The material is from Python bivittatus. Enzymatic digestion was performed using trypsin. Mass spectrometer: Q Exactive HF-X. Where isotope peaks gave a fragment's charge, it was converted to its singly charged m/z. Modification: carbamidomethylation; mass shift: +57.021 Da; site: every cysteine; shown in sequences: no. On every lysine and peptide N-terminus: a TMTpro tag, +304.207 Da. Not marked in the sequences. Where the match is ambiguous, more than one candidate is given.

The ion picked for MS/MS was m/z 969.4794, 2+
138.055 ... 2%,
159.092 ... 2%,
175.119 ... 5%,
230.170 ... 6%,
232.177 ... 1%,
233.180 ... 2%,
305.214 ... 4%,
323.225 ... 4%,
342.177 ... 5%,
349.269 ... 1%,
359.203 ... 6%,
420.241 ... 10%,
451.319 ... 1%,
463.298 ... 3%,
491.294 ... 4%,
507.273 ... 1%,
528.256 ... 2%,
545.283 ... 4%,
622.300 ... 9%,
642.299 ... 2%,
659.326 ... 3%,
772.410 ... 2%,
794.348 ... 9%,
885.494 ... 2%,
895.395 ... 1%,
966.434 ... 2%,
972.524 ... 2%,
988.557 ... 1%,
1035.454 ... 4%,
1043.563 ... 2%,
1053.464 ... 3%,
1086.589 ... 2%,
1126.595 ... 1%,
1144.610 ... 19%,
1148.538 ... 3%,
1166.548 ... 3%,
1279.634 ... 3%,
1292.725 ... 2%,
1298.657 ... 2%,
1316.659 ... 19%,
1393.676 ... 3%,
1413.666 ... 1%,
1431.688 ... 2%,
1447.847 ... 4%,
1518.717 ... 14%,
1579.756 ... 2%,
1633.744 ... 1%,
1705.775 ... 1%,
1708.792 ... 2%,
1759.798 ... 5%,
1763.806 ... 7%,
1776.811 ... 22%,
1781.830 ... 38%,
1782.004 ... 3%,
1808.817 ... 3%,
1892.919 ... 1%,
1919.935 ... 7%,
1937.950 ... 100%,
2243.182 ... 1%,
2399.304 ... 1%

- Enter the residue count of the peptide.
  15 residues long.

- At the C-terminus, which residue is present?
  Arginine, written R.

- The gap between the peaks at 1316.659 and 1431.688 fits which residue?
  The peaks are 115.029 apart, matching aspartate (D) with residue mass 115.027.

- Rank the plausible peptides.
  DSDGDTASLINWPSR [99%]

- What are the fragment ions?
  1937.950 (precursor), 1144.610 (y10), 1316.659 (y12), 1518.717 (y14), 420.241 (b1), 622.300 (b3), 794.348 (b5), 359.203 (y3), 342.177 (y3-NH3), 175.119 (y1), 1035.454 (b8-H2O), 305.214 (cleaved tag), 545.283 (y4), 659.326 (y5), 1393.676 (b11), 1148.538 (b9-H2O), 1166.548 (b9), 1053.464 (b8), 1279.634 (b10), 1043.563 (y9), 972.524 (y8), 159.092 (W immonium), 772.410 (y6), 1298.657 (y12-H2O), 966.434 (b7), 642.299 (y5-NH3), 1579.756 (b12), 528.256 (y4-NH3), 1431.688 (y13), 885.494 (y7), 895.395 (b6), 507.273 (b2), 1126.595 (y10-H2O), 1413.666 (y13-H2O)